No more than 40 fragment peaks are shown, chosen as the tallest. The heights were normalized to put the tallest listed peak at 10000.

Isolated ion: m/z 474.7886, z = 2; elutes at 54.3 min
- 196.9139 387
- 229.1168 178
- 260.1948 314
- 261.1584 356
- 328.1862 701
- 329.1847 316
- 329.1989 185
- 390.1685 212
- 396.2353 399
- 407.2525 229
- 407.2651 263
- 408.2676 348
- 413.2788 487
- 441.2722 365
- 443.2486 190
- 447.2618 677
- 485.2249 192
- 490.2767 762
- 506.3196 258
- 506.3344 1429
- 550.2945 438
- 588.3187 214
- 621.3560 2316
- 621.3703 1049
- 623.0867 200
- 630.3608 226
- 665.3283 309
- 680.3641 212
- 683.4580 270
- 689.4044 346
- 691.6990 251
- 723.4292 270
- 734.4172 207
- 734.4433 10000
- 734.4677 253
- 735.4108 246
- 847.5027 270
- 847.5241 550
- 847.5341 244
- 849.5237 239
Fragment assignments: 229.1168 = internal ID, 260.1948 = y2, 261.1584 = internal FI, 328.1862 = internal IDV, 407.2651 = y3, 441.2722 = internal LIDV, 443.2486 = b4, 506.3344 = y4, 621.3560 = y5, 734.4433 = y6, 847.5241 = y7
Top hit: TLIDVFIK
Match probability: 0.99
Modified residues: none
Formula: C46H77N9O12
Theoretical neutral mass: 947.5692 Da
Precursor error: -6.9 ppm
Matched intensity: 63%
Cleavages seen: 6 of 7
Protein: DUF47 family protein (NEF87_004133, A0ABY6HWE0)

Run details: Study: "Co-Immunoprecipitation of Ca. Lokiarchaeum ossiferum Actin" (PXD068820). Organism(s): Candidatus Lokiarchaeum ossiferum. Experimental condition: material: formaldehyde-crosslinked cell lysate; treatment: IgG beads (control); extract: immunoprecipitation, on-bead digest. Protease for the digest: trypsin. The instrument in this experiment was timsTOF HT.